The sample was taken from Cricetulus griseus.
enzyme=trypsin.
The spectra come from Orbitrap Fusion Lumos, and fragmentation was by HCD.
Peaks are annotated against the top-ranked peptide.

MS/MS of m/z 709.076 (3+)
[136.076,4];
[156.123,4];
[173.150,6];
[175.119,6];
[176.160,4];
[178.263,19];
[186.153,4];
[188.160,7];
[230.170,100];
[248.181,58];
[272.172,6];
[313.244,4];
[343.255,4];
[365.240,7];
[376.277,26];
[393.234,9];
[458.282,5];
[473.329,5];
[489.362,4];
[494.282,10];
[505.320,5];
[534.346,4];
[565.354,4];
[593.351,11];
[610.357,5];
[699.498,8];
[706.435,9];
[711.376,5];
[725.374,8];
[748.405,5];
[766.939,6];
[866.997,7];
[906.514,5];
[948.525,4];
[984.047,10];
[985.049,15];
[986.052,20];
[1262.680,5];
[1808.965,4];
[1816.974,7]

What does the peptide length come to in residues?
Peptide length = 12 residues.

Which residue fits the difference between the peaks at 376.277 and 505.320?
The spacing comes out at 129.043. That corresponds to glutamate (E), residue mass 129.043.

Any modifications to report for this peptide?
Yes. Mods: a TMT 6/10/11-plex tag on the N-terminus, a TMT 6/10/11-plex tag on K8 and a TMT 6/10/11-plex tag on K12.

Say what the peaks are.
imm. Y at 136.076; tag ion at 230.170; a1 at 365.240; y1 at 376.277; b1 at 393.234; b2 at 494.282; y2 at 505.320; a3 at 565.354; b3 at 593.351; y6(2+) at 610.357; b4 at 706.435; y4 at 748.405; y9(2+) at 766.939; y11(2+) at 866.997; b6 at 906.514

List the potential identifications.
(+229.16)-YTVLAENK(+229.16)NEEK(+229.16) [secure, 99%]

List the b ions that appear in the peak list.
b1, b2, b3, b4 and b6.

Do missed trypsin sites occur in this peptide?
It contains 1, located after K8.

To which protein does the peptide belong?
Splicing factor, suppressor of white-apricot homolog (Sfswap, A0A9J7K7U1), residues 265 to 276; number of other genes with the same peptide: 1.